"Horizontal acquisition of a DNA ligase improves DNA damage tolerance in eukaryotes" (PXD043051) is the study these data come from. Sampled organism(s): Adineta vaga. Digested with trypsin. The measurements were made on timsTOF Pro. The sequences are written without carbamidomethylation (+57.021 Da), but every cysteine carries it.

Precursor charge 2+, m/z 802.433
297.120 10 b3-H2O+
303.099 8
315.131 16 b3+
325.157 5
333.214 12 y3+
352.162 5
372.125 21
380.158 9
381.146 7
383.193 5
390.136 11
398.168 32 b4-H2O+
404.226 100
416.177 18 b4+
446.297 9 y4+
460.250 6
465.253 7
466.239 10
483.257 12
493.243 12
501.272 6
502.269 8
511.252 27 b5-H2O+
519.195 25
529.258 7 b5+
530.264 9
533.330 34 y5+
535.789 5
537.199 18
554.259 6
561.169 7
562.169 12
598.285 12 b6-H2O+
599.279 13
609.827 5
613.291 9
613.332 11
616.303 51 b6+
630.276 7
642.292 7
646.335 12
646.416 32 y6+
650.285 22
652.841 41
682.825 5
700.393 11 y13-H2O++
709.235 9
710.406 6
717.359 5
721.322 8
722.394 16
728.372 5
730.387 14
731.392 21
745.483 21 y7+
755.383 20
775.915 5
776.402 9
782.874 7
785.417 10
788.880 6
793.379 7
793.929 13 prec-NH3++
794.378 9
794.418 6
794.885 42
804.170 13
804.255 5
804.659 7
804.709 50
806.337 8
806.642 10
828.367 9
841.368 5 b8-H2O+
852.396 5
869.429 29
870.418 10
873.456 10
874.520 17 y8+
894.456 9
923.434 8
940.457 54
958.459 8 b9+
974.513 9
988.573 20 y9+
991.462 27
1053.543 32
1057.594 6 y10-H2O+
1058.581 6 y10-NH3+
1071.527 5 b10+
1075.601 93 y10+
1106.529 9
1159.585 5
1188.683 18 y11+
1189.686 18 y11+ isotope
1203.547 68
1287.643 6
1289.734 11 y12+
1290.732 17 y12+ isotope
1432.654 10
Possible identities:
- EGQTISNEVISLSVK: very strong, 99%
Modified residues: none
Elemental formula: C68H118N18O26
Intensity explained: 34%
Backbone bonds with an ion: 10 of 14
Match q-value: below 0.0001
Neutral mass: 1602.851 Da
Residues whose order the peaks leave open: E1-Q3, S13-K15